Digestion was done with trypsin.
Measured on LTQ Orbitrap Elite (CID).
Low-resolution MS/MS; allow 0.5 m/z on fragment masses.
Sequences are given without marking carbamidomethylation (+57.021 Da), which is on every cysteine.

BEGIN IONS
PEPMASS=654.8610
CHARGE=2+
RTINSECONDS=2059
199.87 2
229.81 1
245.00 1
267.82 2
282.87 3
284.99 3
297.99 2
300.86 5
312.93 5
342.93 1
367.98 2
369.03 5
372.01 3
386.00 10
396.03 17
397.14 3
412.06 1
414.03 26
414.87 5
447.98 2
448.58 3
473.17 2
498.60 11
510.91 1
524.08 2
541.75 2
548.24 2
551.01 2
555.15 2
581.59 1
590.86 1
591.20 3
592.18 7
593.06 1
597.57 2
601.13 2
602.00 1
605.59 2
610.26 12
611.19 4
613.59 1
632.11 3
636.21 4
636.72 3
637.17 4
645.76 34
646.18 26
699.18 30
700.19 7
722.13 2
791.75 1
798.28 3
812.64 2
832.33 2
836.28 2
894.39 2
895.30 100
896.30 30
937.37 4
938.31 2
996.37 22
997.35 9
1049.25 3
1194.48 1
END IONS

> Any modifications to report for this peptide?
No.

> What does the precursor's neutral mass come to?
The expression (m/z − 1.00728) × 2 evaluates to 1307.707 Da.

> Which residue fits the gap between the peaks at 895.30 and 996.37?
Delta = 101.07; match: threonine (T) (residue mass 101.05).

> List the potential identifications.
GAALTPVPETPQK - 99%

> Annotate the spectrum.
a4 (284.99); b4 (312.93); y3 (372.01); a5 (386.00); b5-18 (396.03); b5-18 M+1 (397.14); b5 (414.03); b5 M+1 (414.87); y4 (473.17); y9^2 (498.60); b7-18 (592.18); b7-18 M+1 (593.06); b7 (610.26); b7 M+1 (611.19); parent-18^2 (645.76); y6 (699.18); y6 M+1 (700.19); y7 (798.28); b9 (836.28); y8 (895.30); y8 M+1 (896.30); b10 (937.37); b10 M+1 (938.31); y9 (996.37); y9 M+1 (997.35)

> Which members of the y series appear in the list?
y3, y4, y6, y7, y8 and y9.

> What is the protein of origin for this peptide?
Dehydrogenase (A4A59_06565, A0A154ISG4, Rhizobium leguminosarum), residues 305 to 317 (shared; other genes: 13).

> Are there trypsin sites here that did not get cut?
None.

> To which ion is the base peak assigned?
At m/z 895.30 the ion is y8, which denotes the last 8 residues (PVPETPQK), charge 1+.